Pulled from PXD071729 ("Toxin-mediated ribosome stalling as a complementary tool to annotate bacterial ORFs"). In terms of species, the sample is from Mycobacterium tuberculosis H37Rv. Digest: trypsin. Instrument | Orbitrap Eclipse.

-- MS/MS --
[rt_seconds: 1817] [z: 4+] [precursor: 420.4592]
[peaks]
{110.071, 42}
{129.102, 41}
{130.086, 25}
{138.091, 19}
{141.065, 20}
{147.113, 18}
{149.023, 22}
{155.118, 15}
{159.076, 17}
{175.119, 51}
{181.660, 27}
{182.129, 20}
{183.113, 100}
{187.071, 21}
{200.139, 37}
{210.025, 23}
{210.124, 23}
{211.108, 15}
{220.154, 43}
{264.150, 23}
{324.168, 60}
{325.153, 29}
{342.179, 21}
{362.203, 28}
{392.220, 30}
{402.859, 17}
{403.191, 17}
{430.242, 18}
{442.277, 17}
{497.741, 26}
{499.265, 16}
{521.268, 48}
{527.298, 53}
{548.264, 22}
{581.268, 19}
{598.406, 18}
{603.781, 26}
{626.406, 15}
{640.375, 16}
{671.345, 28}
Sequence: QVNLETGEHTAHSQK, near certain
PTMs: none
Monoisotopic mass: 1677.8071 Da
Cleavages seen: 8 of 14
Precursor neutral mass: 1677.808 Da
Order taken from the database: Q1-N3, L4-E5, G7-H9, T10-A11
Fragment annotation: 110.071 (imm. H), 129.102 (y1-H2O), 130.086 (y1-NH3), 138.091 (y2 2+), 147.113 (y1), 200.139 (a2), 210.124 (b2-H2O), 211.108 (b2-NH3), 324.168 (b3-H2O), 325.153 (b3-NH3), 342.179 (b3), 362.203 (y3), 497.741 (y9 2+), 499.265 (y4), 548.264 (y10 2+), 603.781 (y11-H2O 2+), 671.345 (y6)